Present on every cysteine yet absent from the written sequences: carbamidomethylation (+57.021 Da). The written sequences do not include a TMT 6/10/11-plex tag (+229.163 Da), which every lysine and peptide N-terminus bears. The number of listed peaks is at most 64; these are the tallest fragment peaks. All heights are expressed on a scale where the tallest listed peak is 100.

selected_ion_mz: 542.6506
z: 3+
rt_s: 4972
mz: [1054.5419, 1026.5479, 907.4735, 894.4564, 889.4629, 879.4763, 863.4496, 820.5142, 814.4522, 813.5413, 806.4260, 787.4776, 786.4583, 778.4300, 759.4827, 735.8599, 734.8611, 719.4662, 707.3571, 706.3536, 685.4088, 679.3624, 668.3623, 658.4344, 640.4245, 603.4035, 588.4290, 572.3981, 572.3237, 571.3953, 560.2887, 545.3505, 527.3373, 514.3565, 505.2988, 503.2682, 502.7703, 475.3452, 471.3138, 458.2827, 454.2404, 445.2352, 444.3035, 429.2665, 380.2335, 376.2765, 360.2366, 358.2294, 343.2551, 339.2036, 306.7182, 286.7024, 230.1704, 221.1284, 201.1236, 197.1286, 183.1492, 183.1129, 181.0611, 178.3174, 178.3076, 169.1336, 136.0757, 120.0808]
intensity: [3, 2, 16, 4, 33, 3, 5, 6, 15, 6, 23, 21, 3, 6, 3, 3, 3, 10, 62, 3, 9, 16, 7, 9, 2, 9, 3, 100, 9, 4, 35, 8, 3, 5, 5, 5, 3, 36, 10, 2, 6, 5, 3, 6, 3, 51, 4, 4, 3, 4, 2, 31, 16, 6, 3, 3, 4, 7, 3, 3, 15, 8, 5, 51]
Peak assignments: 376.2765: y1 +K, 475.3452: y2 +V, 572.3981: y3 +P, 286.7024: y3++, 719.4662: y4 +F, 360.2366: y4++, 820.5142: y5 +T, 503.2682: b3 +DGT, 560.2887: b4 +G, 707.3571: b5 +F, 806.4260: b6 +V, 907.4735: b7 +T, 1054.5419: b8 +F, 889.4629: b7-H2O, 679.3624: a5, 778.4300: a6, 879.4763: a7, 1026.5479: a8, 169.1336: int(PV-CO), 183.1129: int(VT-H2O), 197.1286: int(PV), 201.1236: int(VT), 120.0808: F immonium, 230.1704: tag ion
Assignment: DGTGFVTFPVK - near certain, 99%
Mods: only the fixed ones | Formula: C71[13C]8H122N14[15N]2O20 | Mass error: +4.3 ppm | Intensity explained: 71% | Bond coverage: 8 of 10 | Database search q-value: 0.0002 | Observed mass: 1624.930 Da

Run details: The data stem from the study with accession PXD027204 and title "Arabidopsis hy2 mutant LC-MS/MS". Taxon: Arabidopsis thaliana. Sample details: strain: Col-4; material: seedlings; genotype: wild type; medium: half-strength Murashige and Skoog, 1% sucrose, agar; fraction: 5. Cleavage enzyme: trypsin. Setup: Orbitrap Fusion Lumos, HCD.